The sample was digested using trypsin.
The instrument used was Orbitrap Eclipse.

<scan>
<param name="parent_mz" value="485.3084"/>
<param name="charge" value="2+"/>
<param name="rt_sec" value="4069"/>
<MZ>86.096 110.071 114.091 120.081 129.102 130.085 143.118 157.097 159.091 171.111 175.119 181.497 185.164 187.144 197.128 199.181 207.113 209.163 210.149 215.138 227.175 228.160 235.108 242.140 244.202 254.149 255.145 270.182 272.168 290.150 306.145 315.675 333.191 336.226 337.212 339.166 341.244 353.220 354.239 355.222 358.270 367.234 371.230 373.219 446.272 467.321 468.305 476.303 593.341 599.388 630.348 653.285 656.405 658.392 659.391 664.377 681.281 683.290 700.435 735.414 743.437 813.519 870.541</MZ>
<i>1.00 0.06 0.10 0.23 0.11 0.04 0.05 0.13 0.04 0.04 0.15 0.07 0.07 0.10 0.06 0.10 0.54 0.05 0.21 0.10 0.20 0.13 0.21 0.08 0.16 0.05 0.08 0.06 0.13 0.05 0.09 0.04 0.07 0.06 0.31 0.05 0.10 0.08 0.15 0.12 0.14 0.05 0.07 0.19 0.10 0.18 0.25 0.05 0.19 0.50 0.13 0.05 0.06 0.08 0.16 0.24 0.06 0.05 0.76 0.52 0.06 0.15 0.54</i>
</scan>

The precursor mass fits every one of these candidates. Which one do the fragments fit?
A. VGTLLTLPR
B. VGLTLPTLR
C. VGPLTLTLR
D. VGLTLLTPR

D fits best. Number of matched b and y ions: 7 for A, 8 for B, 6 for C and 10 for D.

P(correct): 99%
What each peak is:
175.119 y1
272.168 y2
373.219 y3
599.388 y5
700.435 y6
813.519 y7
870.541 y8
157.097 b2
270.182 b3
371.230 b4
255.145 y2-NH3
353.220 b4-H2O
129.102 a2
476.303 precursor-H2O^2
86.096 immonium L/I